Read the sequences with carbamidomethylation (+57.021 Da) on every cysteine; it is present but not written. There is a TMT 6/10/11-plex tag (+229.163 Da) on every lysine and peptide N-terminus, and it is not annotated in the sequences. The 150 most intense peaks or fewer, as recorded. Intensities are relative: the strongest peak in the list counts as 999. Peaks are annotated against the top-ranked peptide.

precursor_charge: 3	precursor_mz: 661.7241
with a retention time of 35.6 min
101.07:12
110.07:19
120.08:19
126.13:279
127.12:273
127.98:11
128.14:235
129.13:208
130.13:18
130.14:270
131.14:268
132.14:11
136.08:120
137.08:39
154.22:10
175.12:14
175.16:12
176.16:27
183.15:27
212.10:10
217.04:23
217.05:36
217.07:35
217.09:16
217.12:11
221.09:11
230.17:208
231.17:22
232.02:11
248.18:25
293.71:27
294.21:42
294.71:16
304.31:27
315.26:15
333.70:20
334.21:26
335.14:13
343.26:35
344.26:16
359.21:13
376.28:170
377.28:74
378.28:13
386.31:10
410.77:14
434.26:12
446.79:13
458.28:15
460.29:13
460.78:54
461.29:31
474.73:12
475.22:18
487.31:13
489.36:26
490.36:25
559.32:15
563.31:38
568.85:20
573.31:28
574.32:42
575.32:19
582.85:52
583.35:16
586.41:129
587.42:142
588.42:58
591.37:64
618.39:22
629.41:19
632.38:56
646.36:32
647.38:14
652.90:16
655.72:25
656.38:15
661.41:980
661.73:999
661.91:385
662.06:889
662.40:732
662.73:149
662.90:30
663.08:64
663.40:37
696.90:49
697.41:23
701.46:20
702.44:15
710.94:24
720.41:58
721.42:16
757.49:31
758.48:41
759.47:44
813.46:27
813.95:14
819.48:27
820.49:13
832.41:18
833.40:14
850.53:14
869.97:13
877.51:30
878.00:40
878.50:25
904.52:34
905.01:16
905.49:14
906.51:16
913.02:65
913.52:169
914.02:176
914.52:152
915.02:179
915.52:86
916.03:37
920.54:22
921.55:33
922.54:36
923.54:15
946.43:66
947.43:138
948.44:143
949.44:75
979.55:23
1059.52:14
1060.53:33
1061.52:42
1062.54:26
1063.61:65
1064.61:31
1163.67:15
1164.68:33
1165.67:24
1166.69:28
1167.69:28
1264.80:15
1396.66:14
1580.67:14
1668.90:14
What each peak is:
  376.28 y_1+ +K
  591.37 y_3+ +SQ
  720.41 y_4+ +E
  819.48 y_5+ +V
  1063.61 y_7+ +PF
  710.94 y_8++ +K
  434.26 b_2+ +GF
  563.31 b_3+ +E
  920.54 b_4+ +K
  460.78 b_4++
  1164.68 b_6+ +PF
  582.85 b_6++
  632.38 b_7++ +V
  696.90 b_8++ +E
  487.31 y_2-NH3+
  655.72 precursor-H2O+++
  661.73 precursor+++
  101.07 immonium Q
  120.08 immonium F
  230.17 cleaved tag
  126.13 reporter ion
  127.12 reporter ion
  128.14 reporter ion
  129.13 reporter ion
  130.13 reporter ion
  130.14 reporter ion
  131.14 reporter ion
  132.14 reporter ion isotope
  231.17 cleaved tag isotope
  377.28 y_1+ isotope
  378.28 y_1+ 2nd isotope
  461.29 b_4++ isotope
  583.35 b_6++ isotope
  662.06 precursor+++ isotope
  662.40 precursor+++ 2nd isotope
  662.73 precursor+++ 3rd isotope
  820.49 y_5+ isotope
  1064.61 y_7+ isotope
Sequence: GFEKPFVESQK
Probability: 99%
Formula: C84[13C]12H150N17[15N]3O24; Theoretical neutral mass: 1982.1445 Da; Matched intensity: 52%; Backbone bonds with an ion: 7 of 10; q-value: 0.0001; Taxon: Rattus norvegicus; Precursor neutral mass: 1982.150 Da
Probably co-isolated: EVDSGNDIYGNPIK (3+), giving b_2+ 458.28, y_2+ 489.36, b_3+ 573.31, y_3+ 586.41, b_7+ 946.43, b_8+ 1059.52

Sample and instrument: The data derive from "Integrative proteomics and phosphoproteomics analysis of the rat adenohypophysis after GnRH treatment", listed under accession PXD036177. Derived from Rattus norvegicus. Sample details: material: adenohypophysis; multiplexed conditions: negative control and GnRH (gonadorelin) treated. The peptides come from proteins digested with trypsin. Which instrument and fragmentation? Q Exactive HF and HCD.